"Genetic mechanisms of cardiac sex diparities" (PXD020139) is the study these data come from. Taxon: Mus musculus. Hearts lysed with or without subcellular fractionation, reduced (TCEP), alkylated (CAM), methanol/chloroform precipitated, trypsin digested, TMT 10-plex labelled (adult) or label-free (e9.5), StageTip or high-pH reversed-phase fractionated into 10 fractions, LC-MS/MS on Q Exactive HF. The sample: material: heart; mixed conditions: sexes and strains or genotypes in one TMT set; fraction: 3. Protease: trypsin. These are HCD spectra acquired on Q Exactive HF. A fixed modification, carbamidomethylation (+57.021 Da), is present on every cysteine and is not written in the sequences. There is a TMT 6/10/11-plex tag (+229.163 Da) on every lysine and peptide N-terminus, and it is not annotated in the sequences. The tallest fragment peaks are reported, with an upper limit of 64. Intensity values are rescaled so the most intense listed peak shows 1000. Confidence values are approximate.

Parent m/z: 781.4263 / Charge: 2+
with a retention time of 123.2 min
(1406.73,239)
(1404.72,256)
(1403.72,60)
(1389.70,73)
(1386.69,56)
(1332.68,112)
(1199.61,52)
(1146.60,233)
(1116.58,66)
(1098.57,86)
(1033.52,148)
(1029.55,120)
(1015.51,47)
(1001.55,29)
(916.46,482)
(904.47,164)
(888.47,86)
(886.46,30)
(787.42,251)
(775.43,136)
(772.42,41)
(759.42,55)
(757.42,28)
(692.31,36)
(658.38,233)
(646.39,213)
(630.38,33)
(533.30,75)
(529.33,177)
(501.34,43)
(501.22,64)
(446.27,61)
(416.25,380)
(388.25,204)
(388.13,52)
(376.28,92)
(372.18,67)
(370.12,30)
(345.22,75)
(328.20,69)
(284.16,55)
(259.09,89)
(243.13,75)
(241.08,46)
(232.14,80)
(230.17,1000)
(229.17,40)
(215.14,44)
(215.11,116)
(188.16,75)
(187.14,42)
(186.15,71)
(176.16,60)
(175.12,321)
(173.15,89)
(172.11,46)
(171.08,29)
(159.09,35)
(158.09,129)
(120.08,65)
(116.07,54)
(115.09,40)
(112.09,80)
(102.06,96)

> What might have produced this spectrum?
WLEEELSTLGR
Estimated probability: 99%

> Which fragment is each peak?
102.06 immonium E, 112.09 immonium R-NH3, 158.09 y1-NH3, 159.09 immonium W, 175.12 y1, 187.14 TL-CO internal, 215.11 y2-NH3, 215.14 TL internal, 230.17 cleaved tag, 232.14 y2, 241.08 EE-H2O internal, 243.13 LE internal, 259.09 EE internal, 328.20 y3-NH3, 345.22 y3, 370.12 EEE-H2O internal, 372.18 LEE internal, 388.13 EEE internal, 388.25 a1, 416.25 b1, 446.27 y4, 501.22 LEEE internal, 501.34 a2, 529.33 b2, 533.30 y5, 630.38 a3, 646.39 y6, 658.38 b3, 757.42 y7-H2O, 759.42 a4, 772.42 precursor-H2O²⁺, 775.43 y7, 787.42 b4, 886.46 y8-H2O, 888.47 a5, 904.47 y8, 916.46 b5, 1001.55 a6, 1015.51 y9-H2O, 1029.55 b6, 1033.52 y9, 1098.57 b7-H2O, 1116.58 b7, 1146.60 y10, 1199.61 b8-H2O

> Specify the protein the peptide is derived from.
Coiled-coil domain-containing protein 141 (Ccdc141, E9Q8Q6), residues 542 to 552.

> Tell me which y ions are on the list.
y1, y2, y3, y4, y5, y6, y7, y8, y9 and y10.